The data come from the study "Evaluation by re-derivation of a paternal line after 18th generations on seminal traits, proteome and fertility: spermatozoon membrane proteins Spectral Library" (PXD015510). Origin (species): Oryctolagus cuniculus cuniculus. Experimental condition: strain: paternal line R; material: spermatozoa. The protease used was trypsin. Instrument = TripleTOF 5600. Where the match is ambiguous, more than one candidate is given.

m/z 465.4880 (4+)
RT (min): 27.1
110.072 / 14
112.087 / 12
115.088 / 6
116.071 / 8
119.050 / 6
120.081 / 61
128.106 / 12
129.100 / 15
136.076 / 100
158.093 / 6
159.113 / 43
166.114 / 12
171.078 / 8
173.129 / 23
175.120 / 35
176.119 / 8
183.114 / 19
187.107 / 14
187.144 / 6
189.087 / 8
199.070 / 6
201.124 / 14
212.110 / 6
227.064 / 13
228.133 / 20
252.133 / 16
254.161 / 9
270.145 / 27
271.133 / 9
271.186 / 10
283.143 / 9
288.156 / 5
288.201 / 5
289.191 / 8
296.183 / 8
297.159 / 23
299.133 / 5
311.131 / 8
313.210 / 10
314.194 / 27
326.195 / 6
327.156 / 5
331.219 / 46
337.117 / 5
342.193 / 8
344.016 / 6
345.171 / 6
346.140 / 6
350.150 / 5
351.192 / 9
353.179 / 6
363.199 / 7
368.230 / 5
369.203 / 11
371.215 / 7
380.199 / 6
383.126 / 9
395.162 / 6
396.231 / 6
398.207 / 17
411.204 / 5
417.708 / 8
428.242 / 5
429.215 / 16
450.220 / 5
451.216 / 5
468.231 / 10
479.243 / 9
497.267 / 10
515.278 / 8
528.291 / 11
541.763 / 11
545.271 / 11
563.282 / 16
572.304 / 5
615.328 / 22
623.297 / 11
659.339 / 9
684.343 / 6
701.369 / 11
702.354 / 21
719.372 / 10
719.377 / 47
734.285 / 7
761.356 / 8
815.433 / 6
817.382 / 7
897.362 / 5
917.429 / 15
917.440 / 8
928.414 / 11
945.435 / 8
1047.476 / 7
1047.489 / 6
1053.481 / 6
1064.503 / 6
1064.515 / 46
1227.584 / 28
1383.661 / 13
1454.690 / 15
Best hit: VTSVAGVYFTDSSVDRR
Match probability: 99%
Runners-up: none
PTMs: none; Formula: C80H127N23O28; Mass error: +0.4 ppm; Bonds covered: 11 of 16; From protein: TRPM8 channel-associated factor 3 (LOC100358868, G1SF28); Taxon: Oryctolagus cuniculus; Order not fixed by the main ion series: V1-T2, V4-G6, S13-D15
Fragment ions: 175.120 [y1] | 331.219 [y2] | 166.114 [y2++] | 719.377 [y6] | 417.708 [y7++] | 468.231 [y8++] | 541.763 [y9++] | 623.297 [y10++] | 201.124 [b2] | 288.156 [b3] | 515.278 [b6] | 1227.584 [b12] | 158.093 [y1-NH3] | 313.210 [y2-H2O] | 314.194 [y2-NH3] | 428.242 [y3-H2O] | 429.215 [y3-NH3] | 528.291 [y4-NH3] | 615.328 [y5-NH3] | 701.369 [y6-H2O] | 702.354 [y6-NH3] | 351.192 [y6-H2O++] | 817.382 [y7-NH3] | 917.440 [y8-H2O] | 1064.515 [y9-H2O] | 1383.661 [y12-H2O] | 1454.690 [y13-H2O] | 183.114 [b2-H2O] | 270.145 [b3-H2O] | 497.267 [b6-H2O] | 173.129 [a2] | 159.113 [int. SV-CO] | 171.078 [int. TS-H2O] | 187.107 [int. SV] | 189.087 [int. TS] | 228.133 [int. VAG] | 112.087 [imm(R-NH3)] | 120.081 [imm(F)] | 136.076 [imm(Y)]